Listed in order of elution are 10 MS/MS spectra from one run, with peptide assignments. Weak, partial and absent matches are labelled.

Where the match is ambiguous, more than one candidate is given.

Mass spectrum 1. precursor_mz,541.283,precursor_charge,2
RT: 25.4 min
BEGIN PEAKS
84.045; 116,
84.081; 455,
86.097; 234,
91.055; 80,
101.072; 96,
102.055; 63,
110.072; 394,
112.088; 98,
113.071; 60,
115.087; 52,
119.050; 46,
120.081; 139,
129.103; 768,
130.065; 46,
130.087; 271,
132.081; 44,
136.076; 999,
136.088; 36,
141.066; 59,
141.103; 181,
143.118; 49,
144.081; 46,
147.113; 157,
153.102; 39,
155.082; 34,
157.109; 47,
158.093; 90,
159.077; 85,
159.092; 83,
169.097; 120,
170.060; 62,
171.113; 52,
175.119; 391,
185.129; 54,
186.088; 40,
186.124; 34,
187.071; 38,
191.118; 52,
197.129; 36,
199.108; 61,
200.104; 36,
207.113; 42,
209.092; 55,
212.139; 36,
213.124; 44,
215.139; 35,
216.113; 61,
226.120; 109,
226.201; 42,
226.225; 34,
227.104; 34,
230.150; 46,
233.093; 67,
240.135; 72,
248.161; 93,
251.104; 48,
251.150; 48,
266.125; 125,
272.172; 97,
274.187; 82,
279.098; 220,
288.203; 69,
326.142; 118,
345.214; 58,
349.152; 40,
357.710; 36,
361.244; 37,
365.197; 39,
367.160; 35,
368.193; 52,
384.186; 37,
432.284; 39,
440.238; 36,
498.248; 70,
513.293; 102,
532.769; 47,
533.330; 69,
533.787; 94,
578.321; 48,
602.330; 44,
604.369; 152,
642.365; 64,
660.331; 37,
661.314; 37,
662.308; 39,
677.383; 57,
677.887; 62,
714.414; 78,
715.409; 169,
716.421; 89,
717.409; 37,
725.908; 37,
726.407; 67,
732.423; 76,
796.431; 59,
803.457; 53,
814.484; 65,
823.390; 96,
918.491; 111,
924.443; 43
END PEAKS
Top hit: YN[Deamidated]AQATALTK
Reliability: 99%
PTMs: deamidation on N2; Protein match: Pyruvate dehydrogenase (Acetyl-transferring) E1 component subunit alpha (pdhA, A0ABY6IHU1)
Interpreted peaks:
- 147.11: y1
- 248.16: y2
- 361.24: y3
- 432.28: y4
- 533.33: y5
- 604.37: y6
- 732.42: y7
- 803.46: y8
- 918.49: y9
- 279.10: b2
- 129.10: y1-H2O
- 130.09: y1-NH3
- 230.15: y2-H2O
- 714.41: y7-H2O
- 357.71: y7-H2O²⁺
- 251.10: a2
- 532.77: prec-NH3²⁺
- 84.05: imm. Q-NH3
- 84.08: imm. K-NH3
- 86.10: imm. L/I
- 101.07: imm. Q
- 136.08: imm. Y

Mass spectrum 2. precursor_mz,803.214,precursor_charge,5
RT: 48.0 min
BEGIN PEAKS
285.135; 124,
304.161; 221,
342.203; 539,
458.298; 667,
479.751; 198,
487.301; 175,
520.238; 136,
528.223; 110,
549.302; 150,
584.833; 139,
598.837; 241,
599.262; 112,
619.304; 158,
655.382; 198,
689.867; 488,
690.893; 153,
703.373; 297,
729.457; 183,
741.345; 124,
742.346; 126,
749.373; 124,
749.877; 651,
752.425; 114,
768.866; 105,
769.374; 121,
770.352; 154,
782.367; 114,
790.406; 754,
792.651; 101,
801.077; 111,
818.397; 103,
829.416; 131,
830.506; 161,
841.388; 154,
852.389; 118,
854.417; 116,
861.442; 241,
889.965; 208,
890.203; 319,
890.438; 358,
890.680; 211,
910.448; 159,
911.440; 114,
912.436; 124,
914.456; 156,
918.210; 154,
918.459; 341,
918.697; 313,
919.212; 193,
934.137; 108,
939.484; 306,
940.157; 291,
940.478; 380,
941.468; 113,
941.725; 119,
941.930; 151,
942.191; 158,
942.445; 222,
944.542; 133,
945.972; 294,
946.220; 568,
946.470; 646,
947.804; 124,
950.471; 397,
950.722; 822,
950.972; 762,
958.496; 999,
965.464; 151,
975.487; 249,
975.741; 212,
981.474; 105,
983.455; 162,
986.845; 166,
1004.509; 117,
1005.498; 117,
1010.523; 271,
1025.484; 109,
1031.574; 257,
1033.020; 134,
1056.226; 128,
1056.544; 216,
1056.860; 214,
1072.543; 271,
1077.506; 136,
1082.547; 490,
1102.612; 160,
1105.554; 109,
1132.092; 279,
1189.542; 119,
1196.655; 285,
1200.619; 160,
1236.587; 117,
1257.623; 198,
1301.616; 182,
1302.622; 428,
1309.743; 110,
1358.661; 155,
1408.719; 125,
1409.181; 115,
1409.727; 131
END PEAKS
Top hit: LVELGADFHAAAPFTAHVVADRNLHTGQNPASSEQLAR at M+1
Reliability: 90%
PTMs: none
Interpreted peaks:
- 487.30: y4
- 703.37: y6
- 790.41: y7
- 861.44: y8
- 958.50: y9
- 479.75: y9²⁺
- 1072.54: y10
- 1200.62: y11
- 1257.62: y12
- 1358.66: y13
- 1033.02: y19²⁺
- 1082.55: y20²⁺
- 1132.09: y21²⁺
- 1408.72: y26²⁺
- 939.48: y26³⁺
- 986.85: y28³⁺
- 1010.52: y29³⁺
- 342.20: b3
- 940.48: y9-H2O
- 941.47: y9-NH3

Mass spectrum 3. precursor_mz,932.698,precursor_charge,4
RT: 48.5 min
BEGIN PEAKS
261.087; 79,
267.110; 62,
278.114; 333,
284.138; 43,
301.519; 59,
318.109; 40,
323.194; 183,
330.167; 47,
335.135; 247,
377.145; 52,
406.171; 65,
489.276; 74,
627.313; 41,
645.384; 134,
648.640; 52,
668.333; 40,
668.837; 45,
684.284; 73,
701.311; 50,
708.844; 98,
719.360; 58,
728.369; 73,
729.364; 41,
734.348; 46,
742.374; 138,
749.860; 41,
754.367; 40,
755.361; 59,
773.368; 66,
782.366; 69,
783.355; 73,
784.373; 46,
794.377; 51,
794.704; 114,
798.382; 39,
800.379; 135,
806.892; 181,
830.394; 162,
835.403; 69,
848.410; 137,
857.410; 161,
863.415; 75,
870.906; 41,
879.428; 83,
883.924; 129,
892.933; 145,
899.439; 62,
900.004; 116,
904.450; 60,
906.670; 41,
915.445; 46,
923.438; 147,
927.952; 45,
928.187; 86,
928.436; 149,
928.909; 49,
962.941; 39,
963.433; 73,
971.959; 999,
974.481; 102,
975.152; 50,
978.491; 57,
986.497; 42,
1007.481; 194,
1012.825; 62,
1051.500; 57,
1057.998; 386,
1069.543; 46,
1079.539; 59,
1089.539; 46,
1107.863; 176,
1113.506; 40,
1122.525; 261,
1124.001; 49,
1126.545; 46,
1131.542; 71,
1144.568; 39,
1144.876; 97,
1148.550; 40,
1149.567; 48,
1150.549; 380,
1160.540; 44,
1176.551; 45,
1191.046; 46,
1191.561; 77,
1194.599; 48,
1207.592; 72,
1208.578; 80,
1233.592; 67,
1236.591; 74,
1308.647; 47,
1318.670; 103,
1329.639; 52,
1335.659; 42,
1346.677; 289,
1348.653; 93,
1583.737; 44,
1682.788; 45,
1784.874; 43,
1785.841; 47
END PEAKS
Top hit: NYGAGIDDRLTGLHETAPWNEYSYGVSDRGASVR at M+1
Reliability: 99%
PTMs: none; Protein match: Glutamine synthetase (OGH68_09730, A0ABY6I683)
Interpreted peaks:
- 489.28: y5
- 645.38: y6
- 323.19: y6²⁺
- 627.31: y12²⁺
- 708.84: y13²⁺
- 773.37: y14²⁺
- 830.39: y15²⁺
- 923.44: y16²⁺
- 971.96: y17²⁺
- 1007.48: y18²⁺
- 1058.00: y19²⁺
- 1122.53: y20²⁺
- 1191.05: y21²⁺
- 794.38: y21³⁺
- 974.48: y26³⁺
- 1012.83: y27³⁺
- 1107.86: y30³⁺
- 1131.54: y31³⁺
- 1150.55: y32³⁺
- 278.11: b2
- 335.14: b3
- 406.17: b4
- 1176.55: b11
- 1233.59: b12
- 1346.68: b13
- 742.37: b14²⁺
- 806.89: b15²⁺
- 857.41: b16²⁺
- 1784.87: b17
- 892.93: b17²⁺
- 986.50: y10-NH3
- 1149.57: y11-NH3
- 1236.59: y12-NH3
- 962.94: y17-H2O²⁺
- 963.43: y17-NH3²⁺
- 1113.51: y20-H2O²⁺
- 261.09: b2-NH3
- 318.11: b3-NH3
- 1329.64: b13-NH3
- 798.38: b15-NH3²⁺
- 848.41: b16-H2O²⁺
- 883.92: b17-H2O²⁺
- 1318.67: a13
- 927.95: prec-H2O⁴⁺
- 928.19: prec-NH3⁴⁺
- 267.11: int HE
- 284.14: int PW
- 794.70: y21³⁺ isotope
- 928.44: prec-NH3⁴⁺ isotope

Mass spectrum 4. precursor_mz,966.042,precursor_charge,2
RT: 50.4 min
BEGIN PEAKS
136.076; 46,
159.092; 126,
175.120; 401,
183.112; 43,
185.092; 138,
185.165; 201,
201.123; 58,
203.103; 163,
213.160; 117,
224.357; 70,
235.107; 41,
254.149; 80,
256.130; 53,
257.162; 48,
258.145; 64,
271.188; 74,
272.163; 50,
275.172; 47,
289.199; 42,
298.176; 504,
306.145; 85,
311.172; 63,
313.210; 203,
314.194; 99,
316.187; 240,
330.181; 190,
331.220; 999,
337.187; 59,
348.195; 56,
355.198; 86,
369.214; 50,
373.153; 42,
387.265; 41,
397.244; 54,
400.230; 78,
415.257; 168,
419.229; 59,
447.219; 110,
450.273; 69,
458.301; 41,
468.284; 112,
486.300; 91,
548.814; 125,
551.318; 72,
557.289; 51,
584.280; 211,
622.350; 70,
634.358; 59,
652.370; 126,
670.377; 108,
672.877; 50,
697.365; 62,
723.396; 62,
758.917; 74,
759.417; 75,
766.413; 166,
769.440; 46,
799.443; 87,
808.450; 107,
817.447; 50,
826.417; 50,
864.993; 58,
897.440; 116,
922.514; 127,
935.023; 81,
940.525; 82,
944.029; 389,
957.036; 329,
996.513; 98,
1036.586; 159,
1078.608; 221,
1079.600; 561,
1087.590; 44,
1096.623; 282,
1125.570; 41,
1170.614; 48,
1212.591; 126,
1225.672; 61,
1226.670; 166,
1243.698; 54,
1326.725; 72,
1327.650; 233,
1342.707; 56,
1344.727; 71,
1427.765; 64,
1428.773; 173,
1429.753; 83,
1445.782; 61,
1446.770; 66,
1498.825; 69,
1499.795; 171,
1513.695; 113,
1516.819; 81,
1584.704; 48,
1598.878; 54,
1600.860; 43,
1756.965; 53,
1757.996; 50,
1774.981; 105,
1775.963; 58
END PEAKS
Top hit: TTIVATTFPGGVVLAGDRR
Reliability: 99%
PTMs: none; Protein match: Proteasome subunit beta (prcB, A0ABY6I5F2)
Interpreted peaks:
- 175.12: y1
- 331.22: y2
- 1096.62: y11
- 548.81: y11²⁺
- 1243.70: y12
- 622.35: y12²⁺
- 1344.73: y13
- 672.88: y13²⁺
- 1445.78: y14
- 723.40: y14²⁺
- 1516.82: y15
- 758.92: y15²⁺
- 808.45: y16²⁺
- 864.99: y17²⁺
- 203.10: b2
- 316.19: b3
- 415.26: b4
- 1600.86: b17
- 1756.97: b18
- 313.21: y2-H2O
- 314.19: y2-NH3
- 769.44: y7-NH3
- 1078.61: y11-H2O
- 1079.60: y11-NH3
- 1225.67: y12-H2O
- 1326.73: y13-H2O
- 1427.77: y14-H2O
- 1428.77: y14-NH3
- 1498.83: y15-H2O
- 1499.80: y15-NH3
- 1598.88: y16-NH3
- 799.44: y16-H2O²⁺
- 185.09: b2-H2O
- 298.18: b3-H2O
- 397.24: b4-H2O
- 468.28: b5-H2O
- 670.38: b7-H2O
- 817.45: b8-H2O
- 1226.67: b13-H2O
- 957.04: prec-H2O²⁺
- 185.17: int IV-CO
- 213.16: int IV
- 254.15: int VAT-H2O
- 272.16: int VAT
- 311.17: int PGGV
- 759.42: y15²⁺ isotope

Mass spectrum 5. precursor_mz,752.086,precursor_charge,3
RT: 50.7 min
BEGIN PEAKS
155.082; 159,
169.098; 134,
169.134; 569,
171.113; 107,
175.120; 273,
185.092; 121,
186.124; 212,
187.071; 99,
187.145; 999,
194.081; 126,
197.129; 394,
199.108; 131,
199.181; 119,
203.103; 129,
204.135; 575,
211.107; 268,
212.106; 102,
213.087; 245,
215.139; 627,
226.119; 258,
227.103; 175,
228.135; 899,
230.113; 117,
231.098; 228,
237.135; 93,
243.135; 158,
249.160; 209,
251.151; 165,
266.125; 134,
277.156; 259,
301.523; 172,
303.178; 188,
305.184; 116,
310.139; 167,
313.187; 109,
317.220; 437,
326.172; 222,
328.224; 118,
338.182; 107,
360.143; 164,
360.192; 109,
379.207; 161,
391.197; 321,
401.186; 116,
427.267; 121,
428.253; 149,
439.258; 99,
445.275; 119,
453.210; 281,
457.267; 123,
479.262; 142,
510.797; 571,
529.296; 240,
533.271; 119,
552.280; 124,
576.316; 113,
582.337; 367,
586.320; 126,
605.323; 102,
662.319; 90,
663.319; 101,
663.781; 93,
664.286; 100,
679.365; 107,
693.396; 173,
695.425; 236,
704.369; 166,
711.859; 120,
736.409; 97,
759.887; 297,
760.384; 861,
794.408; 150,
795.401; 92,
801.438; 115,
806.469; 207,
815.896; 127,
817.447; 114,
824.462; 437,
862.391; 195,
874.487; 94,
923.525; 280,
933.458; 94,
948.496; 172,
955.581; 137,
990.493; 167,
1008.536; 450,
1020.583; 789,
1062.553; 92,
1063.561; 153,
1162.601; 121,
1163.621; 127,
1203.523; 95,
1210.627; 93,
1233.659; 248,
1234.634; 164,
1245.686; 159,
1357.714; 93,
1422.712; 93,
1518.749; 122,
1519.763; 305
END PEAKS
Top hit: TLLEVHLSDPGAPVELHQLGK at M+1
Reliability: 99%
PTMs: none
Interpreted peaks:
- 204.14: y2
- 317.22: y3
- 445.28: y4
- 582.34: y5
- 695.43: y6
- 824.46: y7
- 923.53: y8
- 1020.58: y9
- 510.80: y9²⁺
- 1245.69: y12
- 215.14: b2
- 328.22: b3
- 457.27: b4
- 693.40: b6
- 806.47: b7
- 1008.54: b9
- 1162.60: b11
- 1233.66: b12
- 186.12: y2-H2O
- 427.27: y4-H2O
- 428.25: y4-NH3
- 197.13: b2-H2O
- 439.26: b4-H2O
- 187.15: a2
- 226.12: int PGA
- 326.17: int PVE
- 338.18: int HLS
- 379.21: int LHQ
- 453.21: int HLSD
- 479.26: int LEVH
- 576.32: int PVELH
- 704.37: int PVELHQ

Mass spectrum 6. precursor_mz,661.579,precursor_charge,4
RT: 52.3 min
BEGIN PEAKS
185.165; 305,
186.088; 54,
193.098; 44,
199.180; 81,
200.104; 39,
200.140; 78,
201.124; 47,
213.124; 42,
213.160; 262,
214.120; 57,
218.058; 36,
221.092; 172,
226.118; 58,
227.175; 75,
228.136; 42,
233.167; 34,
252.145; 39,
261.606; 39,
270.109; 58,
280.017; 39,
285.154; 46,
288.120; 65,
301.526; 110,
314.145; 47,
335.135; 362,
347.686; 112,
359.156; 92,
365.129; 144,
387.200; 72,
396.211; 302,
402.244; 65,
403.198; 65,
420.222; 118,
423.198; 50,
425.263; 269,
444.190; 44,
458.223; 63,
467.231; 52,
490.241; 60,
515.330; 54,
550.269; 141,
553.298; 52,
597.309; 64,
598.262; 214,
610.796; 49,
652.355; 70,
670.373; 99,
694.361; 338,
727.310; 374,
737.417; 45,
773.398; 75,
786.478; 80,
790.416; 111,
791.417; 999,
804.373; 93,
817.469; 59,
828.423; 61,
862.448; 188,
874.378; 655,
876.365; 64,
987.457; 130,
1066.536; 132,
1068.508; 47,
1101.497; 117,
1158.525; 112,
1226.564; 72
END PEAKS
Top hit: LVATADVVNAQGEFC[Carbamidomethyl]GFAPPGDIHR at M+2
Reliability: 90%
PTMs: carbamidomethylation on C15; Protein match: Cysteine dioxygenase family protein (OGH68_32120, A0ABY6IIX1)
Interpreted peaks:
- 425.26: y3
- 597.31: y5
- 694.36: y6
- 347.69: y6²⁺
- 791.42: y7
- 396.21: y7²⁺
- 862.45: y8
- 1066.54: y10
- 1226.56: y11
- 213.16: b2
- 670.37: b7
- 773.40: y7-H2O
- 387.20: y7-H2O²⁺
- 553.30: b6-H2O
- 652.36: b7-H2O
- 185.17: a2
- 186.09: int NA
- 200.10: int AQ
- 214.12: int VN
- 218.06: int C[Carbamidomethyl]G
- 270.11: int PGD
- 285.15: int VNA
- 288.12: int TAD
- 314.15: int NAQ
- 359.16: int ATAD
- 365.13: int FC[Carbamidomethyl]G
- 423.20: int GDIH

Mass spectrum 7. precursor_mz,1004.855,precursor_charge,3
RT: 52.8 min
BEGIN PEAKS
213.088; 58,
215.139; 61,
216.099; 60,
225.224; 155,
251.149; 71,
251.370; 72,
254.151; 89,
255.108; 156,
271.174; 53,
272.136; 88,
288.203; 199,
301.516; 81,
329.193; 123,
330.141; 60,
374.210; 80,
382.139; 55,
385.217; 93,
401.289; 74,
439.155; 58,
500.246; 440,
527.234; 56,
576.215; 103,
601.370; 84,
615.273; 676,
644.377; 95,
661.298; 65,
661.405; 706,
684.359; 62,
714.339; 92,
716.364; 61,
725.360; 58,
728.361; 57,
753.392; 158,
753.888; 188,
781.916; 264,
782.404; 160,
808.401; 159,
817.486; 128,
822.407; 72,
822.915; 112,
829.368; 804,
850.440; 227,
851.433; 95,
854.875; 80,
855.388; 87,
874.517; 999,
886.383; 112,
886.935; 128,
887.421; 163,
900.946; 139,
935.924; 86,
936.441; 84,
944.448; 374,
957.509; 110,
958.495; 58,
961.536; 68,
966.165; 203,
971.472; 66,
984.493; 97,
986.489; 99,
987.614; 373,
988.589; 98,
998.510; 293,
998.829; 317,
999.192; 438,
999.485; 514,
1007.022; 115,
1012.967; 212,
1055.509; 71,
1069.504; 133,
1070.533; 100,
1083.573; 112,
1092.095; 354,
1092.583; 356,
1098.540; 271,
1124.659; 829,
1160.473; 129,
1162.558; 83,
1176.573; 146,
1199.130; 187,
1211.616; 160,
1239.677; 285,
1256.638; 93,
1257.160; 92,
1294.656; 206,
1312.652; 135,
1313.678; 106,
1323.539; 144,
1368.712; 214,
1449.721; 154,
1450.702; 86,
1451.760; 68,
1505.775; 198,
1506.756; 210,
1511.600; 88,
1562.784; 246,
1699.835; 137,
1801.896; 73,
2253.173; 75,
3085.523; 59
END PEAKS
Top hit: DRLDDVDGIVLTHGHEDHIGGVPYLLR at M+1
Reliability: 99%
PTMs: none
Interpreted peaks:
- 288.20: y2
- 401.29: y3
- 661.41: y5
- 817.49: y7
- 874.52: y8
- 987.61: y9
- 1124.66: y10
- 1239.68: y11
- 1368.71: y12
- 1505.78: y13
- 753.39: y13²⁺
- 1562.78: y14
- 781.92: y14²⁺
- 1699.84: y15
- 850.44: y15²⁺
- 900.95: y16²⁺
- 957.51: y17²⁺
- 1007.02: y18²⁺
- 1092.10: y20²⁺
- 1199.13: y22²⁺
- 1256.64: y23²⁺
- 966.17: y26³⁺
- 272.14: b2
- 385.22: b3
- 500.25: b4
- 615.27: b5
- 714.34: b6
- 829.37: b7
- 886.38: b8
- 999.49: b9
- 1098.54: b10
- 1211.62: b11
- 1312.65: b12
- 1449.72: b13
- 725.36: b13²⁺
- 1506.76: b14
- 753.89: b14²⁺
- 822.41: b15²⁺
- 886.94: b16²⁺
- 944.45: b17²⁺
- 1012.97: b18²⁺
- 1069.50: b19²⁺
- 271.17: y2-NH3
- 644.38: y5-NH3
- 1083.57: y20-NH3²⁺
- 255.11: b2-NH3
- 1294.66: b12-H2O
- 716.36: b13-H2O²⁺
- 935.92: b17-NH3²⁺
- 971.47: a9
- 998.51: prec-H2O³⁺
- 998.83: prec-NH3³⁺
- 215.14: int LT
- 251.15: int HI
- 254.15: int GVP
- 439.16: int GHED
- 822.92: b15²⁺ isotope

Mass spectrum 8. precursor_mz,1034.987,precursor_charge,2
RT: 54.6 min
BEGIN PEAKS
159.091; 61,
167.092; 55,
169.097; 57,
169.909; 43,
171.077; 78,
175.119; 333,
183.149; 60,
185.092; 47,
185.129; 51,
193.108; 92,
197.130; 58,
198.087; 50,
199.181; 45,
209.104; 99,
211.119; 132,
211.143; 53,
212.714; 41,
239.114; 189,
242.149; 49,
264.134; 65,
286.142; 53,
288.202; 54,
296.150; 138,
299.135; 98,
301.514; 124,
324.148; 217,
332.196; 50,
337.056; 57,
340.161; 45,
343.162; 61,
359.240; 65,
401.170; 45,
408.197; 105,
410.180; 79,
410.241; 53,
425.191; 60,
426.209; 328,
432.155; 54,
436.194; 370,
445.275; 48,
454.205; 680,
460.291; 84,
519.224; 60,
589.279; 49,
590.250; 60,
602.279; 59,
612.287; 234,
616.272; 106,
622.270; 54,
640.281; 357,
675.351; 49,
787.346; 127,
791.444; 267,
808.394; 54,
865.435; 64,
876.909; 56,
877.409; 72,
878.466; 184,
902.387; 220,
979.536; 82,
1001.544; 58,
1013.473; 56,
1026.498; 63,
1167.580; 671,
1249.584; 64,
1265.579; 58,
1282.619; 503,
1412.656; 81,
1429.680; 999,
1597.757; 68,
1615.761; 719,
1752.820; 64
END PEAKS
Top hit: [Carbamidomethyl]-GTTHWFDMGTSPSFTAIR
Reliability: 75%
Interpreted peaks:
- 175.12: y1
- 288.20: y2
- 359.24: y3
- 460.29: y4
- 791.44: y7
- 878.47: y8
- 979.54: y9
- 1167.58: y11
- 1282.62: y12
- 1429.68: y13
- 1615.76: y14
- 808.39: y14²⁺
- 1752.82: y15
- 876.91: y15²⁺
- 454.21: b4
- 640.28: b5
- 787.35: b6
- 902.39: b7
- 1265.58: y12-NH3
- 1412.66: y13-NH3
- 1597.76: y14-H2O
- 198.09: b2-H2O
- 299.14: b3-H2O
- 436.19: b4-H2O
- 622.27: b5-H2O
- 426.21: a4
- 612.29: a5
- 185.09: int SP
- 185.13: int AI
- 211.12: int TH-CO
- 239.11: int TH
- 286.14: int TSP
- 296.15: int HW-CO
- 324.15: int HW
- 340.16: int TTH
- 343.16: int GTSP
- 425.19: int THW
- 159.09: imm. W
- 877.41: y15²⁺ isotope

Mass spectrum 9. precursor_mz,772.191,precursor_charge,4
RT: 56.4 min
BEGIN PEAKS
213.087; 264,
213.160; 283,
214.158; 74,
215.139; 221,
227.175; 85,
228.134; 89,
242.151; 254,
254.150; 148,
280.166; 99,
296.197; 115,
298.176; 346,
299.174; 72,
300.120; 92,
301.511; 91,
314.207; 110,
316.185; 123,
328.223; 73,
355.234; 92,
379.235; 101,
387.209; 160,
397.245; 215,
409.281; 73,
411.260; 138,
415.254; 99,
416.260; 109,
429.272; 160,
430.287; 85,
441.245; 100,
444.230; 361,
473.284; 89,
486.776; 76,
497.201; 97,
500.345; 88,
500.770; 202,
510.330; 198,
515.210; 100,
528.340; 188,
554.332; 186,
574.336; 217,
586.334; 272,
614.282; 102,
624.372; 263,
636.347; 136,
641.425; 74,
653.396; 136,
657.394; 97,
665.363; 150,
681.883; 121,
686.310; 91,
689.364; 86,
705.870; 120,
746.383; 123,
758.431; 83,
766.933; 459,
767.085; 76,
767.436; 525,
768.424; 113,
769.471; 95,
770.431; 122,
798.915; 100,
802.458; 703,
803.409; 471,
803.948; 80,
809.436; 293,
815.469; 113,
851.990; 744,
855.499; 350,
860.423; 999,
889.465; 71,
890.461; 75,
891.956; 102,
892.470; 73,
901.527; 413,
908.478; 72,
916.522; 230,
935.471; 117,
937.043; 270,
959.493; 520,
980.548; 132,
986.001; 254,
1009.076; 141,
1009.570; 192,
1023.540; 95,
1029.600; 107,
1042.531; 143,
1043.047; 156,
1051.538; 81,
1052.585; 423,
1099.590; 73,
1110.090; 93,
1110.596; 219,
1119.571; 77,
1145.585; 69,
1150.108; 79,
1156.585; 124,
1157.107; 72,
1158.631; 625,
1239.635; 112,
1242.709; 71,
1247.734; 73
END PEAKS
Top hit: VLTTLLQPDSGSAVVAGIDVLKHPNEVRR at M+1
Reliability: 99%
PTMs: none; Protein match: ATP-binding cassette domain-containing protein (OGH68_23205, A0ABY6IB39)
Interpreted peaks:
- 430.29: y3
- 280.17: y4²⁺
- 770.43: y6
- 1247.73: y10
- 624.37: y10²⁺
- 681.88: y11²⁺
- 766.93: y13²⁺
- 802.46: y14²⁺
- 851.99: y15²⁺
- 901.53: y16²⁺
- 937.04: y17²⁺
- 980.55: y18²⁺
- 1009.08: y19²⁺
- 1052.59: y20²⁺
- 1110.09: y21²⁺
- 1158.63: y22²⁺
- 213.16: b2
- 314.21: b3
- 415.25: b4
- 528.34: b5
- 641.43: b6
- 769.47: b7
- 889.47: y7-H2O
- 890.46: y7-NH3
- 758.43: y13-NH3²⁺
- 1150.11: y22-NH3²⁺
- 296.20: b3-H2O
- 397.25: b4-H2O
- 510.33: b5-H2O
- 500.35: a5
- 767.44: prec-H2O⁴⁺
- 228.13: int VAG
- 242.15: int AGI
- 298.18: int LTT-H2O
- 300.12: int PDS
- 316.19: int LTT
- 328.22: int TLL
- 355.23: int LLQ
- 429.27: int LTTL
- 515.21: int PDSGSA
- 1009.57: y19²⁺ isotope
- 1110.60: y21²⁺ isotope

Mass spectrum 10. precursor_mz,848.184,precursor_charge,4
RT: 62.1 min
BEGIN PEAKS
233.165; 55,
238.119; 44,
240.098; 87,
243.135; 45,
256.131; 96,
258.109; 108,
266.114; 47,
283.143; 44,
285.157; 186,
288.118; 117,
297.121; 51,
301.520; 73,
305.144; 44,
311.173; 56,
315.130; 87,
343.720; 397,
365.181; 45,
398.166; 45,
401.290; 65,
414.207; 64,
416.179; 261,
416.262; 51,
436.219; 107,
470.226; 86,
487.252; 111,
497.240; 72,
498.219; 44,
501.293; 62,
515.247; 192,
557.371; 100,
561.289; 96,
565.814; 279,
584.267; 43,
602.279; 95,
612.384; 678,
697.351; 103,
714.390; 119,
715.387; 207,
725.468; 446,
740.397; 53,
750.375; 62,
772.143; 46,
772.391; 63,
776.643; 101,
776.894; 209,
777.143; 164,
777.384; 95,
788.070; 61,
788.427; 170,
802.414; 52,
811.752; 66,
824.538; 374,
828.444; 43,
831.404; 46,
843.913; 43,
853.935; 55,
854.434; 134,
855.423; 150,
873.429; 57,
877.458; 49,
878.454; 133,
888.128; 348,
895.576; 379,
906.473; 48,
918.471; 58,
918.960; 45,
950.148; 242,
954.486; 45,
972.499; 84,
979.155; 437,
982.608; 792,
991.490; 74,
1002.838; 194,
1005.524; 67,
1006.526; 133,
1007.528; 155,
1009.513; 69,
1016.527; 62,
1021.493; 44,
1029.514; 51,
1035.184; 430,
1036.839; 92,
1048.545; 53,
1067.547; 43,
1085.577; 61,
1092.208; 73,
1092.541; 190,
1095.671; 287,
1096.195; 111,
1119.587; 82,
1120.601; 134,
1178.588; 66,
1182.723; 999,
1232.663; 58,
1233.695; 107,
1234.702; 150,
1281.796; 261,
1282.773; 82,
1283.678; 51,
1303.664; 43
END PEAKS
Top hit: IGNPASWTQALAARDESGGFIDEVTDREILR at M+2
Reliability: 99%
PTMs: none
Interpreted peaks:
- 401.29: y3
- 343.72: y5²⁺
- 501.29: y8²⁺
- 565.81: y9²⁺
- 853.94: y15²⁺
- 918.47: y16²⁺
- 750.38: y20³⁺
- 788.07: y21³⁺
- 811.75: y22³⁺
- 854.43: y23³⁺
- 888.13: y24³⁺
- 950.15: y25³⁺
- 979.16: y26³⁺
- 1002.84: y27³⁺
- 1035.18: y28³⁺
- 776.64: y28⁴⁺
- 1092.21: y30³⁺
- 285.16: b3
- 776.89: b15²⁺
- 365.18: b4-NH3
- 436.22: b5-NH3
- 238.12: int PAS-H2O
- 256.13: int PAS
- 283.14: int NPA
- 414.21: int AARD
- 1092.54: y30³⁺ isotope

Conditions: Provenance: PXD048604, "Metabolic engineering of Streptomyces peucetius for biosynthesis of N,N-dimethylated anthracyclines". The sample derives from Streptomyces peucetius subsp. caesius. The industrial Streptomyces peucetius strain G001 was engineered with aclarubicin and rhodomycin pathway genes and a dnrS deletion to produce N,N-dimethylated anthracyclines. Label-free quantitative proteomics of the engineered strain MAG304, grown in E1 medium and harvested after 2, 3 or 4 days, was used to check whether the P450 DoxA is abundant enough. Protease for the digest: trypsin. Acquisition: HCD on Q Exactive HF.